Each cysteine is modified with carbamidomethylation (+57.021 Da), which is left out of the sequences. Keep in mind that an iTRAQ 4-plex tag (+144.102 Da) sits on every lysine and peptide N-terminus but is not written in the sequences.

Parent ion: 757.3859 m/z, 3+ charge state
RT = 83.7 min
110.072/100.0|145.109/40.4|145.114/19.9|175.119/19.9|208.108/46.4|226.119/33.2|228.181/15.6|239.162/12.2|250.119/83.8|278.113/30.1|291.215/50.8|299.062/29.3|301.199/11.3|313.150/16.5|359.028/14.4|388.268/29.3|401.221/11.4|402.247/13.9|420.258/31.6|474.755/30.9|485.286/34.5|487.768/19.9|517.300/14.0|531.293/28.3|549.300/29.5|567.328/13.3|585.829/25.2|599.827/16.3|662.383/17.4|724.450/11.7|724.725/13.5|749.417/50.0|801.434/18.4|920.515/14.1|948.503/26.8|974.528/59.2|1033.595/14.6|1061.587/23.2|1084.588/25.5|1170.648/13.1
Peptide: EGS(+79.97)KEFIHPQSIEEK
Assignment confidence: confident
Mods: phosphorylation on S3; Chemical formula: C89[13C]9H157N23[15N]3O33P; Monoisotopic mass: 2269.1357 Da; Bonds covered: 6 of 14; Protein match: Arginyl-tRNA--protein transferase 1 (Ate1, Q9Z2A5); Observed mass: 2269.136 Da
Interpreted peaks: 110.072 (immonium H), 974.528 (y7), 291.215 (y1), 749.417 (y5), 145.109 (tag ion), 226.119 (internal PQ), 420.258 (y2), 474.755 (b6-H3PO4++), 549.300 (y3), 531.293 (y3-H2O), 948.503 (b6-H3PO4), 1061.587 (b7-H3PO4), 487.768 (y7++), 801.434 (b5-H3PO4), 662.383 (y4), 313.150 (internal PQS), 599.827 (b8-H3PO4++), 402.247 (y2-H2O), 724.725 (parent-H3PO4+++), 401.221 (b5-H3PO4++)

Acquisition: Sample from Mus musculus. The study asks how type I interferon (IFN-α) changes protein phosphorylation in the brain. Primary mouse microglia and astrocytes were treated with IFN-α for 0, 5, 15 and 30 min, and cerebella of transgenic GIFN39 mice with brain-targeted IFN-α production were compared with wild-type mice. Conditions were multiplexed with isobaric labels, and peptides were split into phospho-enriched and non-phosphorylated populations with HILIC fractionation. Digestion of the proteins employed trypsin. Mass spectrometer used: Q Exactive.